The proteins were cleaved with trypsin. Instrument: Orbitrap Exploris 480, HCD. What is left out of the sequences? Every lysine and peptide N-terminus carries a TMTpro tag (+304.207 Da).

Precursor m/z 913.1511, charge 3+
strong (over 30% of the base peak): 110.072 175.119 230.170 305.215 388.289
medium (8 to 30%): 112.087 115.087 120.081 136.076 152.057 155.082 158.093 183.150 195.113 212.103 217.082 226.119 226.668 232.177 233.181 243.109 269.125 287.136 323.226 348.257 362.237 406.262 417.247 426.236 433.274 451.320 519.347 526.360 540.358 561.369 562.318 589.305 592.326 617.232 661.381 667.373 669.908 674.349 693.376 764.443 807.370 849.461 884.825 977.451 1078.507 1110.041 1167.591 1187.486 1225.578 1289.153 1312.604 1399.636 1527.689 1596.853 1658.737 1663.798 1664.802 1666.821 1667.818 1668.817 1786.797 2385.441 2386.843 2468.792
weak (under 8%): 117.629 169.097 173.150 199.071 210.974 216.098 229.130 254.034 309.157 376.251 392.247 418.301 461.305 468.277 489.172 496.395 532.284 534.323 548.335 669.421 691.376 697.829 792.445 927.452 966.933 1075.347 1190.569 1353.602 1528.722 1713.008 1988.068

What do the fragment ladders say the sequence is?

The precursor appears at m/z 913.1511 with charge 3+; its neutral mass is 2736.431 Da.

The y-ion series, read from the C-terminus, with a start of 19.018 (water plus a proton):
y1 175.119: +156.101 = R
y3 417.247: +242.128 = a gap that could be E + L/I
y5 674.349: +257.102 = a gap that could be A + W, or E + Q
y? 977.451: +303.102 = an unassigned stretch
y? 1078.507: +101.056 = T
y? 1225.578: +147.071 = F
y? 1312.604: +87.026 = S
y? 1399.636: +87.032 = S
y? 1527.689: +128.053 = Q
y? 1658.737: +131.048 = M
y? 1786.797: +128.060 = Q
Interval from the last y ion to the full peptide (MH+): 950.64 = an unassigned stretch

b-ion series, N-terminus onward, starting at 1.007 (a proton):
b1 406.262: +405.255 = T with the terminal +304.21
b2 519.347: +113.085 = L/I

b 519.347 plus y 1786.797 differs from the neutral mass plus two protons by 432.30 = K(+304.21)

These singly charged ions give only part of the sequence: TLKQMQSSFT[303.102 Da][257.102 Da][242.128 Da]R. L stands for leucine or isoleucine, which have the same mass.

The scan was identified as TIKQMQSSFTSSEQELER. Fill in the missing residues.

303.102 = SSE (calculated 303.107)
257.102 = QE (calculated 257.101)
242.128 = LE (calculated 242.127)
Whole peptide: calculated 2736.425 Da, measured 2736.431.

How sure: 0.99
Peak labels: {"112.087": "R-17 immonium", "120.081": "F immonium", "158.093": "y1-17", "175.119": "y1", "287.136": "y2-17", "305.215": "cleaved tag", "406.262": "b1", "417.247": "y3", "519.347": "b2", "540.358": "b4(2+)", "669.908": "b6(2+)", "674.349": "y5", "977.451": "y8", "1078.507": "y9", "1225.578": "y10", "1312.604": "y11", "1399.636": "y12", "1527.689": "y13", "1658.737": "y14", "1786.797": "y15"}